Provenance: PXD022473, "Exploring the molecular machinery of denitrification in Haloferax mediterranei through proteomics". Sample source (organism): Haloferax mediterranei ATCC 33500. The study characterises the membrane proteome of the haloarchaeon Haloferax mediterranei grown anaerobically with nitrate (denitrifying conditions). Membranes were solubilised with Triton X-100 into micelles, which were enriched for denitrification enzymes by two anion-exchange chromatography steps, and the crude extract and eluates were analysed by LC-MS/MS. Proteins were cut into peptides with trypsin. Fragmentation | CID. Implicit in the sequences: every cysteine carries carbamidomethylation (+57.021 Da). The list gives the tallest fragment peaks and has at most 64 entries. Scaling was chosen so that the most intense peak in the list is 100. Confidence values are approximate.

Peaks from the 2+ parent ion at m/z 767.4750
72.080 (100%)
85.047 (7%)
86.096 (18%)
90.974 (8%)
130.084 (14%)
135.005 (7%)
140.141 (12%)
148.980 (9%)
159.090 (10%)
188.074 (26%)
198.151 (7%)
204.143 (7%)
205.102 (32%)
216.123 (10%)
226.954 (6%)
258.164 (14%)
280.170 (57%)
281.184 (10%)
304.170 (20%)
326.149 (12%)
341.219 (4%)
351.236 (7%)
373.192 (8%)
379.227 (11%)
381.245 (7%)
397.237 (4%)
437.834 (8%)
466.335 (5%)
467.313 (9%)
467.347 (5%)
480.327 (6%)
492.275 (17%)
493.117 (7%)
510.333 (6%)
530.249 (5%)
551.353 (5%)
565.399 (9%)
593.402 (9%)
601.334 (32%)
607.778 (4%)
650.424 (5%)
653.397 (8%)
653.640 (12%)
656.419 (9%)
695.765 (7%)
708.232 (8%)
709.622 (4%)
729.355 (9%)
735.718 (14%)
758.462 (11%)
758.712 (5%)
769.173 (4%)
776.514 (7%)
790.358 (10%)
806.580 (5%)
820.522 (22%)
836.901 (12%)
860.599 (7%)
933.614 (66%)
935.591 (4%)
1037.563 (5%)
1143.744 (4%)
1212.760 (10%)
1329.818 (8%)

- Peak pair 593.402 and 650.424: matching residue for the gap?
  Taking the difference yields 57.022, in agreement with glycine (G), residue mass 57.021.

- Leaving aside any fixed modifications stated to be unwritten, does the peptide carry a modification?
  No modifications to list.

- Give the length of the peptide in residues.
  Number of residues: 15.

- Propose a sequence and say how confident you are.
  - LPVAIVGGLLPLSVW | very high, 99%

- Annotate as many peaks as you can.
  72.080 (Imm-V), 86.096 (Imm-L/I), 159.090 (Imm-W), 304.170 (y2), 341.219 (internal AIVG), 373.192 (y3-H2O), 381.245 (b4), 593.402 (b6), 601.334 (y5), 650.424 (b7), 758.462 (p-H2O(2+)), 820.522 (b9), 933.614 (b10), 1143.744 (b12), 1212.760 (b13-H2O)

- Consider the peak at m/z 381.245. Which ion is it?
  The ion observed at m/z 381.245 is b4. It represents the first 4 residues (LPVA), charge 1+.

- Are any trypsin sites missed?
  Zero.

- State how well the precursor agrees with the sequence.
  m/z calculated: 767.4738. Resulting error: +1.6 ppm.

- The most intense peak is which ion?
  The ion Imm-V gives the peak at m/z 72.080; it corresponds to the immonium ion of valine.